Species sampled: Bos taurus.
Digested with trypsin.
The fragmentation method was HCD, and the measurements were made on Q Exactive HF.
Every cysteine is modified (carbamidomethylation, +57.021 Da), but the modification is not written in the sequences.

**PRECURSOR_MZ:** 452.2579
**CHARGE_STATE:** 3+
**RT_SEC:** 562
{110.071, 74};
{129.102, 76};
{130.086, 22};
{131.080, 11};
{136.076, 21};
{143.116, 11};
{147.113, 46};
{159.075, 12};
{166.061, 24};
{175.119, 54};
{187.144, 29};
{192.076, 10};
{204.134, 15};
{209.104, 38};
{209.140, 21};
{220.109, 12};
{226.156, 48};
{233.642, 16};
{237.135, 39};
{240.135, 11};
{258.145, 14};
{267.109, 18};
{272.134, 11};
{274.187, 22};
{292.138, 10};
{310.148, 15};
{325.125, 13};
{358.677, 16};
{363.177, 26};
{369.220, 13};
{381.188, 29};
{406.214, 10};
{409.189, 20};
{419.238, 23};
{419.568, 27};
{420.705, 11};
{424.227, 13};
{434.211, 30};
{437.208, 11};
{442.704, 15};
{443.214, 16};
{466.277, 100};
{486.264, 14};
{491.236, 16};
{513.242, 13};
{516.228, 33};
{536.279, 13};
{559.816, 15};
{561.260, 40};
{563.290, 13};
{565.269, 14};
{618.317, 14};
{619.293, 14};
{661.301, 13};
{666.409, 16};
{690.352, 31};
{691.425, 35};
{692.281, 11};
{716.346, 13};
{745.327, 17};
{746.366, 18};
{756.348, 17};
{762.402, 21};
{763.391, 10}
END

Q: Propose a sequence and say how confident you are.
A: VHEGIQPKPPPR
Match confidence: 99%

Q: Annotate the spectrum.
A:
ion	m/z
y1+	175.12
y3+	369.22
y4+	466.28
y4++	233.64
y6+	691.43
y10++	559.82
y11+++	419.24
b2+	237.14
b5+	536.28
a2+	209.14
imm. H	110.07
y11+++ isotope	419.57